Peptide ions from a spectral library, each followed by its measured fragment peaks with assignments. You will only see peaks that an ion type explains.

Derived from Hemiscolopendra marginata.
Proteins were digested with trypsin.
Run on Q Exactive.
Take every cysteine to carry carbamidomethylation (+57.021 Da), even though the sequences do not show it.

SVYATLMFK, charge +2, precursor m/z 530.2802
86.097	6	L/I immonium
120.081	5	F immonium
129.102	8	y1-H2O
130.086	5	y1-NH3
136.076	51	Y immonium
159.113	100	a2
187.106	15	b2
294.181	5	y2
538.301	5	y4
710.380	8	y6
873.445	16	y7
ID confidence: near certain, 99%

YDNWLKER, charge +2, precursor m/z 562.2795
84.081	9	K-NH3 immonium
86.097	24	L/I immonium
87.056	12	N immonium
102.055	10	E immonium
136.075	100	Y immonium
159.092	8	W immonium
175.119	15	y1
251.102	8	a2
432.258	13	y3
545.342	29	y4
731.412	12	y5
ID confidence: near certain, 99%